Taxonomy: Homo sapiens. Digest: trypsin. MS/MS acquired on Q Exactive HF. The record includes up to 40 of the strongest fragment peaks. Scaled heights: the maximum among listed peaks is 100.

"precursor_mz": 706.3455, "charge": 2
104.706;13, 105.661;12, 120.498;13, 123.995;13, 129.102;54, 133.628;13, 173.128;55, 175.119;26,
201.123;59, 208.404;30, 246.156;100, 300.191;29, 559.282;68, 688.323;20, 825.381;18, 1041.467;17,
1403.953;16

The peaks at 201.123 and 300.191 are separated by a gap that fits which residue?
The separation is 99.068, consistent with valine (V) at residue mass 99.068.

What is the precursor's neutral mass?
Result 1410.676 Da; calc: (m/z − 1.00728) × 2.

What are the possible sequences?
- SIVATDHEPTDAR, secure

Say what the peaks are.
175.119	y1
246.156	y2
559.282	y5
688.323	y6
825.381	y7
1041.467	y9
201.123	b2
300.191	b3
173.128	a2

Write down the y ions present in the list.
y1, y2, y5, y6, y7 and y9.

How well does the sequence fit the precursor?
The calculated m/z equals 706.3442; accordingly, the error equals +1.8 ppm.

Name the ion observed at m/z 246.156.
The ion at m/z 246.156 is y2, corresponding to the last 2 residues (AR), charge 1+.

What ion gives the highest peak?
The peak at m/z 246.156 is assigned to y2, which represents the last 2 residues (AR), charge 1+.